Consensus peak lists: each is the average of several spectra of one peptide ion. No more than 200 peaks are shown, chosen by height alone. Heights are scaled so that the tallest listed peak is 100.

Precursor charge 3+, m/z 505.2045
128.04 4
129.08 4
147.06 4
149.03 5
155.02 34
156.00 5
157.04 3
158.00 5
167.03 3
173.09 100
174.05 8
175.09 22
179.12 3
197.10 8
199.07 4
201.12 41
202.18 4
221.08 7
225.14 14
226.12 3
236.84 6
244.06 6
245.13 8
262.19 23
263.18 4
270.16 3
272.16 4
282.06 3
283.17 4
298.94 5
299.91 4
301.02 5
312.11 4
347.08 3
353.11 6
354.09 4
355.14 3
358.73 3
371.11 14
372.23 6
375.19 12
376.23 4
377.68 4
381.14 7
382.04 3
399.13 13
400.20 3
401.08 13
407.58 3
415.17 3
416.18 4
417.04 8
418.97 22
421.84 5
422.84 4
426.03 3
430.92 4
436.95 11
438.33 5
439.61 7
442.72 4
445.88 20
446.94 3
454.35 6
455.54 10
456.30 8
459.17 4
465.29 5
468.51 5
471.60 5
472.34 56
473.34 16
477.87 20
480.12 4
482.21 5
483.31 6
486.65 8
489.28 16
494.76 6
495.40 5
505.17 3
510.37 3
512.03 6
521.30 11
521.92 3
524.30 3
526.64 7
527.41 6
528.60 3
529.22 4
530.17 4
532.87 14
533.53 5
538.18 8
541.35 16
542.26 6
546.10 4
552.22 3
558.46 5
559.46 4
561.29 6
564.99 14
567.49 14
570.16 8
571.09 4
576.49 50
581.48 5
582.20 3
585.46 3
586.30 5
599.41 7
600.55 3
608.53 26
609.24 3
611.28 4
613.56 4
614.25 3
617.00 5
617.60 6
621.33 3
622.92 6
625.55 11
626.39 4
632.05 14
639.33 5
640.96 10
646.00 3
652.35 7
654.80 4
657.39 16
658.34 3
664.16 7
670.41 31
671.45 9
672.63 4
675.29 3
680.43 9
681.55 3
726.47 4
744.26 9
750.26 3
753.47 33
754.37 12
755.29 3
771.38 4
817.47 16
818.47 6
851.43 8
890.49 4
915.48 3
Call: AESSSHM[+15.9949]ES[+79.9663]PLSR, probability 0.99
Modified residues: oxidation on M7 and phosphorylation on S9 | Explained intensity: 35% | Order not shown by the fragments: A1-E2, S3-H6, M7-E8, P10-L11
Fragment ions: 175.09 (y1), 262.19 (y2), 472.34 (y4), 639.33 (y5), 915.48 (y7), 657.39 (y11 2+), 201.12 (b2), 670.41 (b12 2+), 541.35 (y5-H3PO4), 817.47 (y7-H3PO4), 477.87 (y8-H3PO4 2+), 564.99 (y10-H3PO4 2+), 608.53 (y11-H3PO4 2+), 173.09 (a2), 375.19 (y3 or b4), 521.30 (b10-H3PO4 2+ or y9-H3PO4 2+), 570.16 (y9 2+ or b10 2+), 473.34 (y4 iso1), 542.26 (y5-H3PO4 iso1), 818.47 (y7-H3PO4 iso1)

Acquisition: Organism of origin: Zea mays. Spectra were acquired by HCD fragmentation. Low-resolution MS/MS; allow 0.5 m/z on fragment masses.